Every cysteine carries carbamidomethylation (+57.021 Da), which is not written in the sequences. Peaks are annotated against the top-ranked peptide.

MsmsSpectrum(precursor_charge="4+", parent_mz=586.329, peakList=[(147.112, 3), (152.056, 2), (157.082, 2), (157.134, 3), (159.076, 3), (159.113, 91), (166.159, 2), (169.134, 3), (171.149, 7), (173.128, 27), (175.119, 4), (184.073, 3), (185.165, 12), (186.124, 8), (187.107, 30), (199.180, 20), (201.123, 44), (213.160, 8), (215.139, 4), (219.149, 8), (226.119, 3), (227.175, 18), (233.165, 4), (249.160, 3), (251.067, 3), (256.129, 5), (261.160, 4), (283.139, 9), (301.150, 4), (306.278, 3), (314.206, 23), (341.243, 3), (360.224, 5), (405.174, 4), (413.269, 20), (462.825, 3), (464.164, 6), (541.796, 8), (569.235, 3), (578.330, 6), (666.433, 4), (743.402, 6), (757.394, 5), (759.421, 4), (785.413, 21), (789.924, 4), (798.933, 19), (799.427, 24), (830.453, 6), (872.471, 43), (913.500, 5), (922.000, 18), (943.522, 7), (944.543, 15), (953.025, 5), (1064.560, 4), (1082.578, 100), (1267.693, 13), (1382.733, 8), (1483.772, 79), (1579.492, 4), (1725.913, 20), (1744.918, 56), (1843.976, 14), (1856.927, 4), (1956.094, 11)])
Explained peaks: 147.112 y(1), 159.113 a(2), 173.128 internal SL-CO, 185.165 internal IV-CO, 186.124 internal GK, 187.107 b(2), 199.180 internal LI-CO, 201.123 internal SL, 213.160 internal IV, 215.139 internal LT, 227.175 internal LI, 233.165 internal FL-CO, 256.129 b(3)-H2O, 261.160 internal FL, 301.150 internal DGK, 314.206 internal SLI, 541.796 y(10)^2, 785.413 y(7), 789.924 y(15)-H2O^2, 798.933 y(15)^2, 872.471 b(17)^2, 922.000 y(17)^2, 1064.560 y(10)-H2O, 1082.578 y(10), 1267.693 y(12), 1382.733 y(13), 1483.772 y(14), 1956.094 y(18)
Call: SVSLIVFLTDGKPTVGETHTLK
Probability: 0.99
Close rivals: none
Matched intensity: 69% | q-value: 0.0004 | Protein: Inter-alpha-trypsin inhibitor heavy chain H5 (ITIH5, Q86UX2) | Protein positions: 397-418 | Taxon: Homo sapiens | Observed mass: 2341.287 Da

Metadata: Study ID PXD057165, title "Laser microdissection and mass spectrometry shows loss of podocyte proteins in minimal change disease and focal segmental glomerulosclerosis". Source organism: Homo sapiens. Sample details: material: kidney glomeruli (laser-microdissected, FFPE biopsy); clinical group: control (time zero kidney transplant). Proteins were proteolysed with trypsin. The instrument in this experiment was Q Exactive.